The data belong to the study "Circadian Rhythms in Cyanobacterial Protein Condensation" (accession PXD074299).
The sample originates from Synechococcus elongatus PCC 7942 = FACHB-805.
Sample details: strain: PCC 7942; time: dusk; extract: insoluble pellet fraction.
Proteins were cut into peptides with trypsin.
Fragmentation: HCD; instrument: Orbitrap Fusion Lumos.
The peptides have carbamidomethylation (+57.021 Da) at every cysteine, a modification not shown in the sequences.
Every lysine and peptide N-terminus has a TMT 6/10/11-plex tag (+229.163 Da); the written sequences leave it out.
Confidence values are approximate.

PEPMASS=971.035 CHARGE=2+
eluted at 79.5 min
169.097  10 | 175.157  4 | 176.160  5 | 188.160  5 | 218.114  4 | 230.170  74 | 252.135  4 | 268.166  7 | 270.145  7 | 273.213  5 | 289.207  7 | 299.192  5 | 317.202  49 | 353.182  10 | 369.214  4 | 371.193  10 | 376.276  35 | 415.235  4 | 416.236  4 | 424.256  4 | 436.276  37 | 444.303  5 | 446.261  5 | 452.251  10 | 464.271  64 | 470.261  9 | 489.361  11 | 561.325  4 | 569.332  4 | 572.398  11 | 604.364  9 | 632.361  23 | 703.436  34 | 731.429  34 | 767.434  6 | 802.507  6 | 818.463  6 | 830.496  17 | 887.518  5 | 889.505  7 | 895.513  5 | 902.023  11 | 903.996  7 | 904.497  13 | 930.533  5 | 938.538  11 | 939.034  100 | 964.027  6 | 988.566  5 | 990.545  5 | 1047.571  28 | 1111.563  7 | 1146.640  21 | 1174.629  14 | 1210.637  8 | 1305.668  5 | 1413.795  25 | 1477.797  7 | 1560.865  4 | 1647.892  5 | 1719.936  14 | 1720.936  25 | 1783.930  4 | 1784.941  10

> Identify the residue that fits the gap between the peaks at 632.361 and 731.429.
Between the peaks lies a gap of 99.068, matching valine (V), for which the residue mass is 99.068.

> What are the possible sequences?
1. SFPAVVGTADMM[+15.9949]LK	highly likely, 90%
2. SFPAVVGTADM[+15.9949]MLK	less likely, 10%
Too few site-determining ions to place the modification firmly.

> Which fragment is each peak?
y1 +K at 376.276 | y2 +L at 489.361 | y4 +MM[+15.9949] at 767.434 | y8 at 1111.563 | y9 +V at 1210.637 | y12 +PAV at 1477.797 | b1 +S at 317.202 | b2 +F at 464.271 | b3 +P at 561.325 | b4 +A at 632.361 | b5 +V at 731.429 | b6 +V at 830.496 | b7 +G at 887.518 | b8 +T at 988.566 | b10 +AD at 1174.629 | b11 +M at 1305.668 | y3-CH4SO at 572.398 | y5-CH4SO at 818.463 | y6-CH4SO at 889.505 | y7-CH4SO at 990.545 | y8-CH4SO at 1047.571 | y12-CH4SO at 1413.795 | y13-CH4SO at 1560.865 | b2-H2O at 446.261 | a1 at 289.207 | a2 at 436.276 | a4 at 604.364 | a5 at 703.436 | a6 at 802.507 | a10 at 1146.640 | prec-CH4SO²⁺ at 939.034 | int PAV at 268.166 | int FPAV at 415.235 | int PAVVG at 424.256 | tag ion at 230.170

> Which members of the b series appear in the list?
b1, b2, b3, b4, b5, b6, b7, b8, b10 and b11.

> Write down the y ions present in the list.
y1, y2, y4, y8, y9 and y12.

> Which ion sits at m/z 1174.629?
Peak at m/z 1174.629, assigned b10: the first 10 residues (SFPAVVGTAD), charge 1+.

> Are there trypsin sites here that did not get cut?
Missed sites: 0.